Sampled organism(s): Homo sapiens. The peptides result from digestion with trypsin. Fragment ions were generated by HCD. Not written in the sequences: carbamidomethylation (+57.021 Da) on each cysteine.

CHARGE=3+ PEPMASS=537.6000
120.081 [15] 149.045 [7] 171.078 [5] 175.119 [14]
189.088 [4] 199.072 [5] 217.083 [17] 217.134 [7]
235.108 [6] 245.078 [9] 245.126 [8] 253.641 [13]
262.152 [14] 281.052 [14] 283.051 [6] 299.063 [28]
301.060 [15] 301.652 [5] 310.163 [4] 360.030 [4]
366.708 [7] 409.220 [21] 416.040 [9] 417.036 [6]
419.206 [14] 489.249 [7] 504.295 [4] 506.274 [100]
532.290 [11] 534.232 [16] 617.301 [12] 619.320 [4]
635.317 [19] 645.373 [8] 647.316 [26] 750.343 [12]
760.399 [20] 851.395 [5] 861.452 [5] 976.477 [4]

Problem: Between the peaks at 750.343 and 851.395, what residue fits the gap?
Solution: A difference of 101.052 is observed; it matches threonine (T), residue mass 101.048.

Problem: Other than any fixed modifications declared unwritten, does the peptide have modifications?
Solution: Yes, the peptide is modified: deamidation on N1.

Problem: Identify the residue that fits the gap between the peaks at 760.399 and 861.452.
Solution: Peak-to-peak difference 101.053; matches threonine (T), residue mass 101.048.

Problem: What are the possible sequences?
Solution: N[Deamidated]FRDLLTDEPFSR 0.99

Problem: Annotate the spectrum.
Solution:
120.081,Imm-F
175.119,y1
189.088,TD-CO internal
199.072,TD-H2O internal
217.083,TD internal
235.108,a2
245.078,DE internal
245.126,y2-NH3
253.641,y4++
262.152,y2
409.220,y3
419.206,b3
489.249,y4-NH3
506.274,y4
532.290,FRDL internal
534.232,b4
617.301,y5-H2O
619.320,a5
635.317,y5
647.316,b5
750.343,y6
760.399,b6
851.395,y7
861.452,b7
976.477,b8

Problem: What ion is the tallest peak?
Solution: The peak at m/z 506.274 is assigned to y4, which represents the last 4 residues (PFSR), charge 1+.